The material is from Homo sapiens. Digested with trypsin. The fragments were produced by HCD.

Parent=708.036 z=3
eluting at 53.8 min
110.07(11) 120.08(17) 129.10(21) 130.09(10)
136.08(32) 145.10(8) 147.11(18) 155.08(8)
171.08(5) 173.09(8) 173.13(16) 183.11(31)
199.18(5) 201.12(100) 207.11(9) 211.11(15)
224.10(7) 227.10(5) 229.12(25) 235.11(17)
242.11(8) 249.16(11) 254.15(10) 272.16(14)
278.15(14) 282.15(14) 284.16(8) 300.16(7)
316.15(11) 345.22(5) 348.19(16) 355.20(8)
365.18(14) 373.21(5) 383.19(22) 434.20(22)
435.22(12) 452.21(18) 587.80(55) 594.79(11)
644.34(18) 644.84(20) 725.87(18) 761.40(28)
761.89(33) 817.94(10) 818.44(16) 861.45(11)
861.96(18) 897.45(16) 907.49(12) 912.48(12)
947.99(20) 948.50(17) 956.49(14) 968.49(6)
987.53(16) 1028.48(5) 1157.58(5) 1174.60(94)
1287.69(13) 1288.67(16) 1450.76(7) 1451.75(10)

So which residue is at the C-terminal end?
Lysine, i.e. K.

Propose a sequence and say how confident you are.
EVATSLAYLPEWKENIMK - almost certain

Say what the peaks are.
129.10	y1-H2O
130.09	y1-NH3
136.08	imm(Y)
145.10	int AT-CO
147.11	y1
155.08	int AT-H2O
173.09	int AT
201.12	a2
207.11	int AY-CO
211.11	b2-H2O
227.10	int PE
229.12	b2
235.11	int AY
272.16	a3
278.15	y2
282.15	b3-H2O
300.16	b3
348.19	int LAY
373.21	int ATSL
383.19	b4-H2O
435.22	int SLAY
587.80	y9 2+
644.34	y10 2+
644.84	y10 2+ iso1
725.87	y11 2+
761.40	y12 2+
761.89	y12 2+ iso1
817.94	y13 2+
818.44	y13 2+ iso1
861.45	y14 2+
948.50	b9
1157.58	y9-NH3
1174.60	b11
1287.69	y10
1450.76	y11

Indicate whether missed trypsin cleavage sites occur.
The chain stayed uncut after K13, which makes 1.

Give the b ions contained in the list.
b2, b3, b9 and b11.

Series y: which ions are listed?
y1, y2, y9, y10, y11, y12, y13 and y14.